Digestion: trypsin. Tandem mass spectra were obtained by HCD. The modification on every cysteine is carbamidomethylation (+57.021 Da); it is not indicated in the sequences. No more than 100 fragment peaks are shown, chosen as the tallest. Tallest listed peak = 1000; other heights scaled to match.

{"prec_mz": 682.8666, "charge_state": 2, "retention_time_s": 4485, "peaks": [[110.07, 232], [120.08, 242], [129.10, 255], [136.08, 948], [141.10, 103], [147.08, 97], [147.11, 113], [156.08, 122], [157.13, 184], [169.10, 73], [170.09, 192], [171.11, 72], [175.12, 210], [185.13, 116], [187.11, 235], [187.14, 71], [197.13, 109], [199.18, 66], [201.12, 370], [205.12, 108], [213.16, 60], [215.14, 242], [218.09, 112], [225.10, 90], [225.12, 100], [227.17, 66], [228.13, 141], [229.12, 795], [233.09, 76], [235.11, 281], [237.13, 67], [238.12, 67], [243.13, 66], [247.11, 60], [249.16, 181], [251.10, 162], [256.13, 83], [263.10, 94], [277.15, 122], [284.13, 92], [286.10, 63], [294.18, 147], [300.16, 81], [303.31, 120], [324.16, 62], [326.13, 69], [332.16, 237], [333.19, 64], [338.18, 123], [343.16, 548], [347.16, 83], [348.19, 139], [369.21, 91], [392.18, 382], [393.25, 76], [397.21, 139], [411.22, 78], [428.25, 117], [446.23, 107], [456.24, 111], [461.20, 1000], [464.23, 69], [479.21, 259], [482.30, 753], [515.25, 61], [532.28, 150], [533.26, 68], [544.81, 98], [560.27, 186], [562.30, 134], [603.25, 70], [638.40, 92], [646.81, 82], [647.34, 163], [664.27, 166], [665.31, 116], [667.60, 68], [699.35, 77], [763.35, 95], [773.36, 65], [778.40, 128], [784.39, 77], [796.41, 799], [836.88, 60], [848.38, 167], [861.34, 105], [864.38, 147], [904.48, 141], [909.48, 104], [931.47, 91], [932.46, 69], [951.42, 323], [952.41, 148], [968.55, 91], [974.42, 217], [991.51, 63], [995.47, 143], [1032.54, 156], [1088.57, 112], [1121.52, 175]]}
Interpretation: LNDLIPHTQWK
Reliability: firm
PTMs: none
Chemical formula: C63H97N17O17
Calculated mass: 1363.7248 Da
Mass error: -4.5 ppm
Precursor neutral mass: 1363.719 Da
Peak assignments: y1 = 147.11, y2 = 333.19, y4 = 562.30, y5 = 699.35, y6 = 796.41, y7 = 909.48, b2 = 228.13, b3 = 343.16, b4 = 456.24, b8 = 904.48, b9 = 1032.54, y1-H2O = 129.10, y6-H2O = 778.40, b3-NH3 = 326.13, a4 = 428.25, imm(H) = 110.07